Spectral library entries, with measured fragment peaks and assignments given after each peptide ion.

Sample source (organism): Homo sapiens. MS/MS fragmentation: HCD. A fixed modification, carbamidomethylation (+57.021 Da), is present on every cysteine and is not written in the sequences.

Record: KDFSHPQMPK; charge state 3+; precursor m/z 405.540
110.065 4
110.071 94 immonium H
115.086 4
116.071 4
116.912 3
118.360 3
120.081 8 immonium F
129.102 84 y1-H2O+
130.065 7
130.086 28 y1-NH3+
136.075 4
136.605 3
145.946 3
147.112 29 y1+
153.226 3
157.133 10
159.092 22
166.061 6
171.148 5
175.118 7
197.103 5 internal-SH-CO
199.108 4
200.139 4
201.123 9
217.544 4
225.098 12 internal-SH
226.119 59 b2-H2O+
226.155 22 y2-H2O+
227.102 9 b2-NH3+
232.141 20
235.108 27 internal-FS
235.402 4
237.135 11
244.129 5 b2+
244.165 61 y2+
251.149 5
254.987 4
256.087 4
285.638 35
294.150 22
299.633 6 b5-NH3++
300.662 79 y5++
313.025 9
329.193 24
357.158 35 internal-PQM
365.189 6
369.192 7 y6++
375.206 32 y3+
398.697 5
399.863 45 precursor-NH3+++
412.190 46 b7-NH3++
420.702 42 b7++
459.196 7
460.214 9 b4-H2O+
461.206 7 b4-NH3+
469.180 7
478.228 8 b4+
486.237 25 y8++
487.191 9 internal-DFSH
503.262 6 y4+
534.269 6
543.756 42 y9++
587.303 10
597.275 9 b5-H2O+
598.266 22 b5-NH3+
600.318 100 y5+
615.290 25 b5+
616.286 7
712.308 19
737.383 8 y6+
815.349 12
824.402 8 y7+
843.342 7
935.196 6
Est. probability: 0.90

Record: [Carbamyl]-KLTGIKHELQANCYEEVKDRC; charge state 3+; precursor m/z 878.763
197.165 9
204.133 5
224.176 20
228.098 5
231.124 8
233.130 6
233.956 11
237.135 6
242.187 6 internal-IK
261.124 12
267.181 6 b2-H2O+
268.165 5 b2-NH3+
272.159 7 internal-LTG
285.193 9 b2+
287.173 7
312.872 5
335.150 70 y2+
351.204 6
357.249 8
369.215 5 b3-NH3+
374.213 5
385.243 7 internal-LTGI
403.694 5 y6++
434.238 9
450.179 25 y3+
451.169 5
511.327 10
513.343 6
519.309 5
532.319 6 b9++
539.318 8 b5-NH3+
547.317 7
550.242 6
574.843 5
578.269 38 y4+
587.834 10 b10-NH3++
596.356 8 b10++
610.843 6
618.812 6
623.350 8 b11-NH3++
629.764 6 y9++
630.269 6 y9++ iso1
644.375 42
666.357 6
667.399 9
667.882 5
677.340 62 y5+
678.779 6
713.402 6
731.411 68
747.400 8
757.387 22
774.413 47
779.451 10
784.375 8
786.463 9
788.372 7 y6-H2O+
806.376 56 y6+
820.423 7
822.404 12
837.434 9
843.386 9
859.424 10
863.409 9
864.758 7
867.753 6
873.092 30 precursor-NH3+++
873.768 26
880.431 100
933.519 8 b8-NH3+
935.426 72 y7+
975.928 29 y15++
1039.979 28 y16++
1098.492 67 y8+
1125.530 10
1175.552 11 y19++
1176.056 22 y19++ iso1
1232.090 10 y20++
1258.524 39 y9+
1372.569 40 y10+
1443.618 35 y11+
1444.597 20
1572.644 8
1761.118 6
1814.776 7
Est. probability: 0.99

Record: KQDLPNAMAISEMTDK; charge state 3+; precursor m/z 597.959
101.072 6 immonium Q
104.053 25 immonium M
110.072 15
115.051 5
115.087 4
120.081 23
127.087 4
129.102 28 y1-H2O+
130.087 8 y1-NH3+
132.077 33
136.076 22
143.118 8
147.113 17 y1+
153.102 3
155.118 5
157.134 16
169.134 6
173.129 4
175.090 6
175.119 20
183.113 6
183.149 15
184.072 5
185.129 8
185.165 5
186.088 3
187.145 5
195.113 5
199.181 8
200.140 19
201.106 4
201.124 8
203.085 8
209.056 9
211.144 14
212.103 12
215.139 7
217.083 9
226.082 22
226.118 4
228.134 11
229.101 3
229.119 10
240.134 4 b2-NH3+
243.109 21
244.166 6
249.160 9
260.106 7
262.140 7 y2+
282.169 10
283.141 7 internal-PNA
288.203 9
294.182 5
300.137 5
325.187 17 internal-LPN
330.695 12
342.202 16
348.122 4 internal-SEM
348.687 6 b6++
363.187 14 y3+
370.688 4
379.222 100
384.206 17 b7++
475.760 6
476.261 16
485.273 17 b4+
494.229 12 y4+
538.299 6
563.330 14
623.269 9 y5+
650.351 9
651.388 4
652.387 5
660.385 11
673.368 6
692.289 4 y6-H2O+
696.369 31 b6+
710.302 49 y6+
722.423 8
723.423 14
740.367 41
747.340 5
757.436 44
767.406 37 b7+
769.402 3
820.454 5
823.387 27 y7+
845.455 9
853.455 10
854.462 13
894.425 41 y8+
898.442 8 b8+
918.368 11
935.485 14
950.514 19
951.516 95
967.576 17
969.482 12 b9+
1025.466 7 y9+
1095.513 5
Est. probability: 0.99

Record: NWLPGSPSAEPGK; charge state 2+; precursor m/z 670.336
101.071 9
102.055 7 immonium E
104.053 5
115.087 5
120.081 12
129.102 19 y1-H2O+
130.065 55
130.086 9 y1-NH3+
133.086 8
136.076 18
141.102 5
142.061 10
147.113 16 y1+
155.081 13 internal-PG
157.134 5
159.092 24 immonium W
159.113 17
167.082 5 internal-SP-H2O
169.075 5
169.097 7
169.133 5
172.108 5
173.092 4
173.128 9
175.119 14
183.149 5
185.093 7 internal-SP
185.128 5
186.124 5 y2-H2O+
187.087 6
197.128 10
198.125 4
199.108 5 internal-EP-CO
201.124 12
204.135 8 y2+
207.113 9
209.092 4 internal-EP-H2O
212.103 5
214.155 6
224.104 5 internal-PGS-H2O
226.119 15
227.102 4 internal-EP
229.118 9
235.108 9
238.119 6 internal-PSA-H2O
242.114 12 internal-PGS
242.149 7
244.213 7
256.107 12
256.130 5 internal-PSA
258.146 5
262.150 9
267.144 12
268.129 5
273.134 100 a2+
282.183 10
283.118 17 b2-H2O+
283.175 7 y3-H2O+
284.100 30 b2-NH3+
285.155 19
298.140 5 internal-AEP
300.154 4
301.130 63 b2+
301.186 48 y3+
311.171 5
312.120 5
339.166 4 internal-PGSP
353.145 5
354.176 4
357.175 7
359.192 5
367.161 5
385.171 27 internal-PSAE
389.238 4
397.187 6 b3-NH3+
412.220 9 y4-H2O+
414.213 50 b3+
426.198 15 internal-PGSPS
430.228 5 y4+
479.224 6
497.235 5 internal-PGSPSA
580.271 4
598.280 7
608.268 23
626.278 40
685.351 22 y7+
688.374 5
739.365 4
759.414 7
772.384 5 y8+
783.333 5
785.320 4
829.404 7 y9+
888.461 7
908.448 7 y10-H2O+
926.457 68 y10+
1016.516 13
1039.541 7 y11+
1091.466 6
1144.564 5
Est. probability: 0.99